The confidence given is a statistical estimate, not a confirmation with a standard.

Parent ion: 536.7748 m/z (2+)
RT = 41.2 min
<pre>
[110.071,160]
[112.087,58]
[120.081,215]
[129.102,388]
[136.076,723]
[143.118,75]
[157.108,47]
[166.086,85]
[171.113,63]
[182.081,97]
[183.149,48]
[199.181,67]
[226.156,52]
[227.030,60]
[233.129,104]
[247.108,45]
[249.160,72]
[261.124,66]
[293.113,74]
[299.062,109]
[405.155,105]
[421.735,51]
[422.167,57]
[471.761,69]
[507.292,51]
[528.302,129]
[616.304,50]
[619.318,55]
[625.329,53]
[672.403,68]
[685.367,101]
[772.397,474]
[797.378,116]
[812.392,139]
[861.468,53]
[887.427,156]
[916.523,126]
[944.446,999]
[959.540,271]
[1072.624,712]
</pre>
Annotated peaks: Imm-R-NH3 112.087; Imm-F 120.081; Imm-Y 136.076; y(1)+ 166.086; y(5)+ 685.367; y(6)+ 772.397; y(7)+ 887.427; y(8)+ 944.446
Candidate peptides:
#1 KGDSSIRYF: 99%
Theoretical neutral mass: 1071.5349 Da
Mass error: +0.1 ppm
Share of listed intensity explained: 44%
Bond coverage: 5 of 8
Neutral mass: 1071.535 Da
Residues the ladder does not order: S5-Y8

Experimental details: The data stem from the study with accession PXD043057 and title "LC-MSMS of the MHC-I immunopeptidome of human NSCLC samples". The origin of the sample is Homo sapiens. Recorded for this sample: material: lung tumor tissue; clinical group: non-small cell lung carcinoma; extract: MHC class I immunoprecipitation (W6/32), eluted peptides. Which protease was used? None; the peptides were measured undigested. Spectrometer: orbitrap.